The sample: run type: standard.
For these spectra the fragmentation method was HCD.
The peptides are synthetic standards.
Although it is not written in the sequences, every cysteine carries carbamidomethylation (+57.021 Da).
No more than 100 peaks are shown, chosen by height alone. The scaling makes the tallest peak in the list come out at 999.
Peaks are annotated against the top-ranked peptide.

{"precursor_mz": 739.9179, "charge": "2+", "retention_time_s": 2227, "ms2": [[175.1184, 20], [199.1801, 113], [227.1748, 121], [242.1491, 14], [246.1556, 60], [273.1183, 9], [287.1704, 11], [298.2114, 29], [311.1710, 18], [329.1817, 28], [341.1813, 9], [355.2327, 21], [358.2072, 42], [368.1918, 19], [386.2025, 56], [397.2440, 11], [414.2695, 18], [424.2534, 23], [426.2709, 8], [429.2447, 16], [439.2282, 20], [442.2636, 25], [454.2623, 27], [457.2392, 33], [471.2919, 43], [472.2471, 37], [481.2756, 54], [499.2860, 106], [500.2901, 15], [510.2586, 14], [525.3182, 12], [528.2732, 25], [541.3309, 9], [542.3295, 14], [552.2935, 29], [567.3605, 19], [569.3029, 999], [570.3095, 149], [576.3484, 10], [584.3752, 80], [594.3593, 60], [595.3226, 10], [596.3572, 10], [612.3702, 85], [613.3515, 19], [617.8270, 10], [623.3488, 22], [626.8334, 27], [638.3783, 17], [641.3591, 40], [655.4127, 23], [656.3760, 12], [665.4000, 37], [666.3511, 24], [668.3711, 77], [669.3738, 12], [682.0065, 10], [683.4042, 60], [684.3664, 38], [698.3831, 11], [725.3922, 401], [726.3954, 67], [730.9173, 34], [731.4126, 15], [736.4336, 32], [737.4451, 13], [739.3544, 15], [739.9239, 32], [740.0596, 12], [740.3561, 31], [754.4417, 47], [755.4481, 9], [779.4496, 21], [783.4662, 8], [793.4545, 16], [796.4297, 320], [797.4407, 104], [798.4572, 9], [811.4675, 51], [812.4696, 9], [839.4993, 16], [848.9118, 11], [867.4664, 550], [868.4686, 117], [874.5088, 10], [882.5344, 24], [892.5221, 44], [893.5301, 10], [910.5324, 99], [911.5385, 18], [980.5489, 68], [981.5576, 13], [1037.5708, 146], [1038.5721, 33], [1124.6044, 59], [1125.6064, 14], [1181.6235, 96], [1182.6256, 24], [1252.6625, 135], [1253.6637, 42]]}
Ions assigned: y1+ +R at 175.1184 | y2+ +A at 246.1556 | y4+ +PE at 472.2471 | y5+ +P at 569.3029 | y6+ +V at 668.3711 | y7+ +G at 725.3922 | y8+ +A at 796.4297 | y9+ +A at 867.4664 | y10+ +I at 980.5489 | y11+ +G at 1037.5708 | y12+ +S at 1124.6044 | y13+ +G at 1181.6235 | y14+ +A at 1252.6625 | y14++ at 626.8334 | b2+ +LL at 227.1748 | b3+ +A at 298.2114 | b4+ +G at 355.2327 | b5+ +S at 442.2636 | b6+ +G at 499.2860 | b7+ +I at 612.3702 | b8+ +A at 683.4042 | b9+ +A at 754.4417 | b10+ +G at 811.4675 | b11+ +V at 910.5324 | y14-H2O++ at 617.8270 | b5-H2O+ at 424.2534 | b6-H2O+ at 481.2756 | b7-H2O+ at 594.3593 | b8-H2O+ at 665.4000 | b9-H2O+ at 736.4336 | b10-H2O+ at 793.4545 | b11-H2O+ at 892.5221 | a2+ at 199.1801 | a5+ at 414.2695 | a6+ at 471.2919 | a7+ at 584.3752 | a8+ at 655.4127 | a10+ at 783.4662 | a11+ at 882.5344 | parent-H2O++ at 730.9173 | int LAG at 242.1491 | int AGSG at 273.1183 | int LAGS at 329.1817 | b6+ isotope at 500.2901 | y5+ isotope at 570.3095 | y6+ isotope at 669.3738 | y7+ isotope at 726.3954 | parent-H2O++ isotope at 731.4126 | b9+ isotope at 755.4481 | b10+ isotope at 812.4696 | y9+ isotope at 868.4686 | b11-H2O+ isotope at 893.5301 | b11+ isotope at 911.5385 | y10+ isotope at 981.5576 | y11+ isotope at 1038.5721 | y12+ isotope at 1125.6064 | y13+ isotope at 1182.6256 | y14+ isotope at 1253.6637
Interpretation: LLAGSGIAAGVPPEAR - 99%
Chemical formula: C65H111N19O20
Theoretical neutral mass: 1477.8253 Da
Matched intensity: 85%
Neutral mass: 1477.821 Da
Stretches of unproven order: P13-E14